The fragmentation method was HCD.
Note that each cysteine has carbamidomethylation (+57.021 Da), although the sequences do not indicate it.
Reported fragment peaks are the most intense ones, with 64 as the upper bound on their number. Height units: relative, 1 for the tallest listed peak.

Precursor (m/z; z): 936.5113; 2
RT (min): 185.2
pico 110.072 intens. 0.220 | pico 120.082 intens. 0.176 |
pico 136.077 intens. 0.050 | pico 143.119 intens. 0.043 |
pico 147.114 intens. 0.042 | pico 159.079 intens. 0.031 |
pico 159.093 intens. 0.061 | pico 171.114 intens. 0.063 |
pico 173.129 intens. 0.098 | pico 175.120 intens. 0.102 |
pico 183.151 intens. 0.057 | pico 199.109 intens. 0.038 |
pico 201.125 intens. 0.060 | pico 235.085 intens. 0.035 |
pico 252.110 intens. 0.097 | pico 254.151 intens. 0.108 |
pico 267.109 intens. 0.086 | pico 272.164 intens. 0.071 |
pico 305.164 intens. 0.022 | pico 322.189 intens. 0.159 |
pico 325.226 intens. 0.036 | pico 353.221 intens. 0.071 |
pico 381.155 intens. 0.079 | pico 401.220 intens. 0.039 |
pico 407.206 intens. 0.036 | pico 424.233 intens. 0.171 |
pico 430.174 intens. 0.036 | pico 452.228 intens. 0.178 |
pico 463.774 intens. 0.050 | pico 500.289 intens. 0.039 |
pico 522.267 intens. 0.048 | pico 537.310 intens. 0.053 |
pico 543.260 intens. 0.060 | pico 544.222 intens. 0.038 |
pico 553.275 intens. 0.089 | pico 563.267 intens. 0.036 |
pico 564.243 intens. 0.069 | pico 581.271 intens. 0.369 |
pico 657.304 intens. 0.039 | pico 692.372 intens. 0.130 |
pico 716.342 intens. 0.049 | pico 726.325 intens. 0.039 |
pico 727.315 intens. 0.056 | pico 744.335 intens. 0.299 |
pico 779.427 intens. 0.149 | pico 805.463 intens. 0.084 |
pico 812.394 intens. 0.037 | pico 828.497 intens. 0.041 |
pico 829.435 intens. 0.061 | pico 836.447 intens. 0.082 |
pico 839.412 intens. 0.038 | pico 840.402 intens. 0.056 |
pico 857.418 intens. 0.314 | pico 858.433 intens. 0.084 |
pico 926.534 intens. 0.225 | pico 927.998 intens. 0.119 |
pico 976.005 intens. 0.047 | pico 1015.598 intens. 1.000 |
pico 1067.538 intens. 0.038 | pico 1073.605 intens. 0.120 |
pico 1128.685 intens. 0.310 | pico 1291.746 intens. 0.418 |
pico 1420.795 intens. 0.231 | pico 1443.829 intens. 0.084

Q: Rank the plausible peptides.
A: SLNHEYLPILGLAEFR
Assignment confidence: 0.99

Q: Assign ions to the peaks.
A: 1015.598 is y9; 1291.746 is y11; 581.271 is b5; 857.418 is b7; 1128.685 is y10; 744.335 is b6; 1420.795 is y12; 110.072 is immonium H; 452.228 is b4; 120.082 is immonium F; 424.233 is a4; 322.189 is y2; 779.427 is y13^2+; 692.372 is y6; 927.998 is p-17^2+; 175.120 is y1; 173.129 is a2; 252.110 is internal NH; 553.275 is a5; 267.109 is internal HE; 805.463 is y7; 836.447 is y14^2+; 381.155 is internal NHE; 564.243 is b5-17; 171.114 is internal LG; 201.125 is b2; 543.260 is internal HEYL; 727.315 is b6-17; 840.402 is b7-17; 136.077 is immonium Y; 716.342 is a6; 522.267 is y4; 143.119 is internal LG-28; 726.325 is b6-18; 839.412 is b7-18; 430.174 is internal HEY; 563.267 is b5-18; 305.164 is y2-17